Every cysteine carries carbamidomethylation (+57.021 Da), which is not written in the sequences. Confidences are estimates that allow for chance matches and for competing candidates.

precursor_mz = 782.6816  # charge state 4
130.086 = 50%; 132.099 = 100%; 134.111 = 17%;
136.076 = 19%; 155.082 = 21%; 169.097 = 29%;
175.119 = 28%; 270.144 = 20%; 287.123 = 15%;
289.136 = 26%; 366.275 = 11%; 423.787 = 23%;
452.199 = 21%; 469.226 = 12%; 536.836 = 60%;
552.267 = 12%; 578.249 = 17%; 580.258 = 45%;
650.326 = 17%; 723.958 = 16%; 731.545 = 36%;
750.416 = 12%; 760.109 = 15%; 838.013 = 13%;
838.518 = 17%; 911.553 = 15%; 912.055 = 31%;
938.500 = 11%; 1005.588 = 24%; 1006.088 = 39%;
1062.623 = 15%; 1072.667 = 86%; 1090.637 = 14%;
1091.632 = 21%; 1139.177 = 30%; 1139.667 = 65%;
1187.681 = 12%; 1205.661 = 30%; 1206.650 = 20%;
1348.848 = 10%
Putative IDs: {"[+32.0564]-EEYQPATPGLGMFVEVK[+32.0564]DPEDK[+32.0564]VILAR": "low, 40%"}
Precursor neutral mass: 3126.697 Da
Fragment annotation:
130.086 = 50% (none); 132.099 = 100% (none); 134.111 = 17% (a1);
136.076 = 19% (Imm-Y); 155.082 = 21% (none); 169.097 = 29% (none);
175.119 = 28% (y1); 270.144 = 20% (int(PAT)); 287.123 = 15% (none);
289.136 = 26% (none); 366.275 = 11% (y6 2+); 423.787 = 23% (y7 2+);
452.199 = 21% (none); 469.226 = 12% (none); 536.836 = 60% (y9 2+);
552.267 = 12% (none); 578.249 = 17% (none); 580.258 = 45% (none);
650.326 = 17% (none); 723.958 = 16% (y12 2+); 731.545 = 36% (y6);
750.416 = 12% (none); 760.109 = 15% (none); 838.013 = 13% (y14 2+);
838.518 = 17% (y14 2+ isotope); 911.553 = 15% (y15 2+); 912.055 = 31% (y15 2+ isotope);
938.500 = 11% (none); 1005.588 = 24% (y17 2+); 1006.088 = 39% (y17 2+ isotope);
1062.623 = 15% (none); 1072.667 = 86% (y9); 1090.637 = 14% (y19 2+);
1091.632 = 21% (none); 1139.177 = 30% (y20 2+); 1139.667 = 65% (none);
1187.681 = 12% (y10); 1205.661 = 30% (none); 1206.650 = 20% (none);
1348.848 = 10% (none)

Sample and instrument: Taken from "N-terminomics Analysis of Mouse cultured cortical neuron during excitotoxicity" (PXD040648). Organism of origin: Mus musculus. Experimental condition: strain: C57BL/6; material: primary cortical neurons (embryonic, 7 days in vitro); medium: neurobasal medium with B27; extract: N-terminal peptide enrichment (TAILS); fraction: fraction 2. Protease used: trypsin. Acquisition: HCD on LTQ Orbitrap.